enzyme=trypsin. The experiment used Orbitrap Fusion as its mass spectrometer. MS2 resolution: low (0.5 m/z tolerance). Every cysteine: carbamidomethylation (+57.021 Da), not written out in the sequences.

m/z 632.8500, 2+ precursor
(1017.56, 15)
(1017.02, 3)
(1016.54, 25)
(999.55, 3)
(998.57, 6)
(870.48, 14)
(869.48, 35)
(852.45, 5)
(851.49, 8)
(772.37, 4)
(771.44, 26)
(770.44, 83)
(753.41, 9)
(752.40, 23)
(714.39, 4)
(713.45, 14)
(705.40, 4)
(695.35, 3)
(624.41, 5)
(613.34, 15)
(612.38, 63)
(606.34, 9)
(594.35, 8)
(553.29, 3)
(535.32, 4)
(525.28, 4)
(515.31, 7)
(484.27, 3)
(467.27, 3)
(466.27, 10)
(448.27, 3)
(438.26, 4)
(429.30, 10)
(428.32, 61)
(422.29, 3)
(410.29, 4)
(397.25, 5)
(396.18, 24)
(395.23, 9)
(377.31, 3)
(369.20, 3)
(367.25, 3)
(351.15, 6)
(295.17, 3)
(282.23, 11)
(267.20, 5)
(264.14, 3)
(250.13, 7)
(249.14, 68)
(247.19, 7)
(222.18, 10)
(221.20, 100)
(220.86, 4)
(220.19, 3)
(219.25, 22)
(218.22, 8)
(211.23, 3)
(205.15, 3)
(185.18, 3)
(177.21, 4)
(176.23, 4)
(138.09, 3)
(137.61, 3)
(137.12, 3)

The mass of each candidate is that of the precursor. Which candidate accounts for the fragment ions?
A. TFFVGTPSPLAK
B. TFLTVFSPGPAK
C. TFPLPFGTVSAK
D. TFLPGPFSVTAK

Answer: A, TFFVGTPSPLAK.

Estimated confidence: 0.99
Fragment matches: 218.22 -> y2+, 221.20 -> a2+, 249.14 -> b2+, 396.18 -> b3+, 397.25 -> b3+ iso1, 410.29 -> y4-H2O+, 428.32 -> y4+, 429.30 -> y4+ iso1, 515.31 -> y5+, 594.35 -> y6-H2O+, 612.38 -> y6+, 613.34 -> y6+ iso1, 695.35 -> y7-H2O+, 713.45 -> y7+, 714.39 -> y7+ iso1, 752.40 -> y8-H2O+, 770.44 -> y8+, 771.44 -> y8+ iso1, 851.49 -> y9-H2O+, 869.48 -> y9+, 870.48 -> y9+ iso1, 998.57 -> y10-H2O+, 1016.54 -> y10+